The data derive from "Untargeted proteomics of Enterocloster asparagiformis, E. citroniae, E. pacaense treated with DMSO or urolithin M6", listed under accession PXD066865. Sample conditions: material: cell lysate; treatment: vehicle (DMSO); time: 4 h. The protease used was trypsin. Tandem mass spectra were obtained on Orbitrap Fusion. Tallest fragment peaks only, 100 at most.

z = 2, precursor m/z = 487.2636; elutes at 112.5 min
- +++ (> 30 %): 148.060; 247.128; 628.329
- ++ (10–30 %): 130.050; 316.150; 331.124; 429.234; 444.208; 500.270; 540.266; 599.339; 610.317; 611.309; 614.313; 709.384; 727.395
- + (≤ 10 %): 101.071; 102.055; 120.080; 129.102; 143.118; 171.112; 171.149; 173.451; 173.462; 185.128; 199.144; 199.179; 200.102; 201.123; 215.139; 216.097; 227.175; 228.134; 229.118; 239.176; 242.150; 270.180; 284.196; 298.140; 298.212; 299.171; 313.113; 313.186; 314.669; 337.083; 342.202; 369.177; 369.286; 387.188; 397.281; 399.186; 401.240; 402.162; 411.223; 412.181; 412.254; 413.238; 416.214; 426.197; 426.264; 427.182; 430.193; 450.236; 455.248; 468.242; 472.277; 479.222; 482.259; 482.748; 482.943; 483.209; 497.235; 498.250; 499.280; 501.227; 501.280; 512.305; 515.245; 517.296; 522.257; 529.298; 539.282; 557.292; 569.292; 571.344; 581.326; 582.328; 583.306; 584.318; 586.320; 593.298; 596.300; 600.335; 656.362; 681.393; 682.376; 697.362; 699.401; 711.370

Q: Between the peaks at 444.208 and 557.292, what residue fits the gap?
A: The match is leucine or isoleucine (L/I): gap 113.084, residue mass 113.084.

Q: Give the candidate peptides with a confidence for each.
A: QSDILAVVE
Est. probability: 99%

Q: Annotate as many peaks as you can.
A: y1 at 148.06 | y2 at 247.13 | b2 at 216.10 | b3 at 331.12 | b4 at 444.21 | b5 at 557.29 | b6 at 628.33 | b7 at 727.40 | y1-H2O at 130.05 | y2-H2O at 229.12 | y5-H2O at 512.31 | b3-H2O at 313.11 | b4-H2O at 426.20 | b4-NH3 at 427.18 | b5-H2O at 539.28 | b5-NH3 at 540.27 | b6-H2O at 610.32 | b7-H2O at 709.38 | a1 at 101.07 | a4 at 416.21 | a5 at 529.30 | a6 at 600.34 | a7 at 699.40 | AV-CO internal at 143.12 | AV internal at 171.11 | VV-CO internal at 171.15 | LA internal at 185.13 | VV internal at 199.14 | IL-CO internal at 199.18 | IL internal at 227.18 | AVV internal at 270.18 | LAV internal at 284.20 | SDI-H2O internal at 298.14 | ILA internal at 298.21 | SDI internal at 316.15 | DIL internal at 342.20 | ILAV internal at 397.28 | DILA internal at 413.24 | SDIL internal at 429.23 | immonium E at 102.06

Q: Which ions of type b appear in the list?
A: b2, b3, b4, b5, b6 and b7.

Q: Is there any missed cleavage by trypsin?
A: The peptide contains none.